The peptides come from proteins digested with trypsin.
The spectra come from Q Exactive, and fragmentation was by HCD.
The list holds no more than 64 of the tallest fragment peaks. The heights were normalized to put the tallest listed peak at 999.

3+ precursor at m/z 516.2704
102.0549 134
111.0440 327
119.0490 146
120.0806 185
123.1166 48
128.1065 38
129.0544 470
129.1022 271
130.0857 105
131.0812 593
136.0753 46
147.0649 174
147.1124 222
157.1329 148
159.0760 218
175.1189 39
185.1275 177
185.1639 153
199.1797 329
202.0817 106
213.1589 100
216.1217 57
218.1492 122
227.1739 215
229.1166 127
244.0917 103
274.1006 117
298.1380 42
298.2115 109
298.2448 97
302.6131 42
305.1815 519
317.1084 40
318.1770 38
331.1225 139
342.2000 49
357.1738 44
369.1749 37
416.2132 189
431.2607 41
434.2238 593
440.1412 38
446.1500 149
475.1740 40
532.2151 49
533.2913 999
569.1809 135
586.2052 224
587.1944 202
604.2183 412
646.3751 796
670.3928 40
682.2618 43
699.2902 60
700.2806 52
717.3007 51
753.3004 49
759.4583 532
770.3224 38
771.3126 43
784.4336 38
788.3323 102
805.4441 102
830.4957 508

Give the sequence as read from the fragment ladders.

At charge 3+, a precursor m/z of 516.2704 gives a neutral mass of 1545.789 Da.

y ions: C-terminus first, starting mass water plus a proton (19.018):
y1 147.1124: +128.0946 = K
y2 218.1492: +71.0368 = A
y3 305.1815: +87.0323 = S
y4 434.2238: +129.0423 = E
y5 533.2913: +99.0675 = V
y6 646.3751: +113.0838 = L/I
y7 759.4583: +113.0832 = L/I
y8 830.4957: +71.0374 = A
Whole peptide (MH+) minus the last y ion: 716.30 = residues not identified by this step

b series (read from the N-terminus; start 1.007, a proton):
b2 159.0760: +158.0687 = a gap (could be A + S, or G + T, in either order)
b3 274.1006: +115.0246 = D
b5 475.1740: +201.0734 = a gap (could be N + S, in either order)
b6 604.2183: +129.0443 = E
b7 717.3007: +113.0824 = L/I
b8 788.3323: +71.0316 = A

That gives [gap 158.0687]D[gap 201.0734]ELALLVESAK; these steps do not settle the rest. Any L could be I.

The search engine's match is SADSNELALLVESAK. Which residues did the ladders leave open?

SA accounts for the 158.0687 gap (calc. 158.069).
SN accounts for the 201.0734 gap (calc. 201.075).
The whole peptide comes to 1545.789 Da, against 1545.789 measured.

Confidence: very strong, 99%
Identified fragments:
- imm. E, 102.0549
- y1-H2O, 129.1022
- y1-NH3, 130.0857
- a2, 131.0812
- y1, 147.1124
- int LA-CO, 157.1329
- b2, 159.0760
- int LA, 185.1275
- int LV-CO, 185.1639
- int LL-CO, 199.1797
- int SN, 202.0817
- int LV, 213.1589
- y2, 218.1492
- int LL, 227.1739
- int VE, 229.1166
- int NE, 244.0917
- b3, 274.1006
- int LAL, 298.2115
- y3, 305.1815
- int DSN, 317.1084
- int SNE, 331.1225
- int LVE, 342.2000
- int NEL, 357.1738
- y4-H2O, 416.2132
- y4, 434.2238
- int DSNE, 446.1500
- b5, 475.1740
- y5, 533.2913
- b6-H2O, 586.2052
- b6-NH3, 587.1944
- b6, 604.2183
- y6, 646.3751
- b7-H2O, 699.2902
- b7-NH3, 700.2806
- b7, 717.3007
- y7, 759.4583
- b8-H2O, 770.3224
- b8-NH3, 771.3126
- b8, 788.3323
- y8, 830.4957